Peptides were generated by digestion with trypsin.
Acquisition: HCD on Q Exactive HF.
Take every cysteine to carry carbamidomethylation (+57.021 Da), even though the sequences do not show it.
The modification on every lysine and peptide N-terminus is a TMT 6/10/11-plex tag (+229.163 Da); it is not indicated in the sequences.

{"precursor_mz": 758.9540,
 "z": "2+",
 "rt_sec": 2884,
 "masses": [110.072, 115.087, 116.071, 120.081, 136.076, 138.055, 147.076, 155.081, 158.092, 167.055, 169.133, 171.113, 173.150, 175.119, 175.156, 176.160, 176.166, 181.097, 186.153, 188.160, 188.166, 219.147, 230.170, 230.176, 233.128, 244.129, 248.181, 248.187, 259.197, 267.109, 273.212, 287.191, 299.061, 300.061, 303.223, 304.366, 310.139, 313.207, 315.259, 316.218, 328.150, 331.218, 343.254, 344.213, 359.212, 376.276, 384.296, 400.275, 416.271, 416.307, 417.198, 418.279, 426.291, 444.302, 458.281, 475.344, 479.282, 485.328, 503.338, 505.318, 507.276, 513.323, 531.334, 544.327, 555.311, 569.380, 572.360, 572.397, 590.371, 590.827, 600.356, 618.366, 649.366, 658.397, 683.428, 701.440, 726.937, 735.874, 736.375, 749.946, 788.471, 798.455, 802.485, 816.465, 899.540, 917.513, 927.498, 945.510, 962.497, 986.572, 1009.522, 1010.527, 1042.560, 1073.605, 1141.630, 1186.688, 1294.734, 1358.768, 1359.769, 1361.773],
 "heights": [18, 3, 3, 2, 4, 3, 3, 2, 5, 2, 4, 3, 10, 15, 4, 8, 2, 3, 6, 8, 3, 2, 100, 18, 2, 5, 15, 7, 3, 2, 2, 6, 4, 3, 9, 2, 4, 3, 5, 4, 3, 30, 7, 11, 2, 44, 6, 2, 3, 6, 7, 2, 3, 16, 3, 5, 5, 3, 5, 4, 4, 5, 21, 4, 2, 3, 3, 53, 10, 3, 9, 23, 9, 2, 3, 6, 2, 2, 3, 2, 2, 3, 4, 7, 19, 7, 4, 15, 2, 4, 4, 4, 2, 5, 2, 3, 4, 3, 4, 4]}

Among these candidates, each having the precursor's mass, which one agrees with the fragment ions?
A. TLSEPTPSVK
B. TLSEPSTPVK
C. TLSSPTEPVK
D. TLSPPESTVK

C
Per candidate, the matched b and y ions number 10 for A, 12 for B, 17 for C and 10 for D.

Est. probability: 99%
Identified fragments: [(230.170, "whole tag"), (303.223, "a1+"), (310.139, "int. PTE-H2O"), (328.150, "int. PTE"), (331.218, "b1+"), (376.276, "y1+"), (416.307, "a2+"), (426.291, "b2-H2O+"), (444.302, "b2+"), (475.344, "y2+"), (503.338, "a3+"), (513.323, "b3-H2O+"), (531.334, "b3+"), (572.397, "y3+"), (590.371, "a4+"), (600.356, "b4-H2O+"), (618.366, "b4+"), (683.428, "y4-H2O+"), (701.440, "y4+"), (749.946, "parent-H2O++"), (788.471, "a6+"), (798.455, "b6-H2O+"), (802.485, "y5+"), (816.465, "b6+"), (899.540, "y6+"), (917.513, "a7+"), (927.498, "b7-H2O+"), (945.510, "b7+"), (986.572, "y7+"), (1042.560, "b8+"), (1073.605, "y8+"), (1141.630, "b9+"), (1186.688, "y9+")]